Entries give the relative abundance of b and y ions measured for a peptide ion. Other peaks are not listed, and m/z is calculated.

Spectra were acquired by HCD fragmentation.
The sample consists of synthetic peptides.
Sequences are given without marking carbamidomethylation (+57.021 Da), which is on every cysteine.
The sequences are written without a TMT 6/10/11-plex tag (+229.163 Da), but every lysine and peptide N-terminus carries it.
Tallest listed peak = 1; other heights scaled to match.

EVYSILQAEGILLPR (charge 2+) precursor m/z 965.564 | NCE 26
175.12 [0.09] y1
272.17 [0.81] y2
359.21 [0.83] b1
385.26 [0.43] y3
458.28 [0.99] b2
498.34 [0.27] y4
621.34 [0.77] b3
668.45 [1.00] y6
708.38 [0.44] b4
797.49 [0.25] y7
821.46 [0.78] b5
868.53 [0.51] y8
934.54 [0.74] b6
996.58 [0.60] y9
1062.60 [0.44] b7
1109.67 [0.93] y10
1133.64 [0.27] b8
1222.75 [0.30] y11
1262.68 [0.61] b9
1309.78 [0.60] y12
1319.70 [0.17] b10
1432.79 [0.31] b11
1472.85 [0.73] y13
1545.87 [0.38] b12
1571.92 [0.56] y14
1658.96 [0.44] b13

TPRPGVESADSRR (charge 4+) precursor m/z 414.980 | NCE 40
175.12 [0.48] y1
209.63 [1.00] y3(2+)
292.69 [0.05] b3(2+)
331.22 [0.27] b1
346.18 [0.05] y6(2+)
369.73 [0.06] b5(2+)
410.70 [0.01] y7(2+)
418.25 [0.04] y3
419.26 [0.06] b6(2+)
442.90 [0.01] y12(3+)
460.23 [0.02] y8(2+)
483.78 [0.09] b7(2+)
488.74 [0.06] y9(2+)
527.30 [0.04] b8(2+)
537.27 [0.08] y10(2+)
562.82 [0.03] b9(2+)
620.33 [0.09] b10(2+)
820.39 [0.02] y7

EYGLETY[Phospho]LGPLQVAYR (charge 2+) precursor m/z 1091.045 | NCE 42
175.12 [0.48] y1
338.18 [0.15] y2
359.21 [1.00] b1
409.22 [0.21] y3
508.29 [0.17] y4
522.28 [0.38] b2
579.30 [0.53] b3
636.35 [0.11] y5
692.38 [0.35] b4
821.42 [0.36] b5
846.48 [0.17] y7
903.50 [0.26] y8
922.47 [0.22] b6
1016.59 [0.14] y9
1165.50 [0.11] b7
1278.59 [0.06] b8
1335.61 [0.13] b9
1360.67 [0.07] y11

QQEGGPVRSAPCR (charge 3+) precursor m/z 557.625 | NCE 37
175.12 [0.64] y1
216.60 [0.12] y3(2+)
358.23 [0.28] b1
432.20 [0.25] y3
486.29 [0.27] b2
503.24 [0.16] y4
528.77 [0.97] y10(2+)
541.30 [0.17] b8(2+)
584.82 [0.19] b9(2+)
590.27 [0.57] y5
615.33 [0.47] b3
620.34 [0.64] b10(2+)
657.32 [0.43] y12(2+)
672.35 [0.16] b4
729.37 [1.00] b5
748.88 [0.52] b12(2+)
925.49 [0.23] b7

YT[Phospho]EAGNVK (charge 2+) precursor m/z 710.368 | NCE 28
376.28 [0.36] y1
393.23 [0.34] b1
475.34 [0.12] y2
574.25 [0.37] b2
589.39 [0.07] y3
646.41 [0.37] y4
703.29 [0.21] b3
717.45 [0.45] y5
774.33 [0.19] b4
831.35 [0.04] b5
846.49 [1.00] y6
945.39 [0.06] b6
1027.50 [0.05] y7
1044.46 [0.12] b7

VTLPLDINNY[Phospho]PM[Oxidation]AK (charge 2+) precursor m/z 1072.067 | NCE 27
329.24 [0.27] b1
376.28 [0.20] y1
430.29 [0.25] b2
447.31 [0.05] y2
543.37 [1.00] b3
691.40 [0.32] y4
753.51 [0.13] b5
800.89 [0.15] y11(2+)
857.43 [0.04] y12(2+)
868.53 [0.56] b6
907.95 [0.06] y13(2+)
934.43 [0.09] y5
981.62 [0.17] b7
1048.47 [0.07] y6
1095.66 [0.07] b8
1162.52 [0.10] y7
1209.70 [0.06] b9
1275.60 [0.28] y8
1390.63 [0.10] y9
1452.73 [0.15] b10
1600.76 [0.32] y11
1767.86 [0.04] b13
1814.90 [0.04] y13

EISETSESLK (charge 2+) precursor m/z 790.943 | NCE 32
359.21 [1.00] b1
376.28 [0.67] y1
472.30 [0.50] b2
489.36 [0.17] y2
559.33 [0.17] b3
576.39 [0.50] y3
688.37 [0.50] b4
789.42 [0.17] b5
792.47 [0.33] y5
893.51 [0.50] y6
1005.49 [0.33] b7
1092.53 [0.33] b8
1109.59 [0.67] y8
1205.61 [0.17] b9
1222.67 [0.33] y9

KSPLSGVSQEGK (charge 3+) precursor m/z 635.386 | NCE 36
294.22 [0.07] b1(2+)
337.73 [0.18] b2(2+)
376.28 [0.41] y1
386.26 [0.04] b3(2+)
433.30 [0.86] y2
442.80 [0.40] b4(2+)
486.32 [0.48] b5(2+)
514.83 [1.00] b6(2+)
562.34 [0.77] y3
564.36 [0.84] b7(2+)
587.43 [0.16] b1
607.88 [0.47] b8(2+)
671.91 [0.28] b9(2+)
674.46 [0.10] b2
690.40 [0.33] y4
736.43 [0.36] b10(2+)
764.94 [0.09] b11(2+)
777.43 [0.89] y5
876.50 [0.18] y6
884.60 [0.10] b4
933.52 [0.23] y7
971.63 [0.07] b5
1020.55 [0.25] y8
1028.65 [0.19] b6
1127.72 [0.14] b7
1214.75 [0.09] b8
1230.69 [0.12] y10
1317.72 [0.07] y11

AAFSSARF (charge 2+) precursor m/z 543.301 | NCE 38
166.09 [0.26] y1
301.21 [0.44] b1
372.24 [1.00] b2
393.22 [0.16] y3
460.76 [0.76] b7(2+)
519.31 [0.60] b3
567.29 [0.25] y5
606.34 [0.56] b4
693.38 [0.97] b5
714.36 [0.21] y6
764.41 [0.47] b6
785.39 [0.52] y7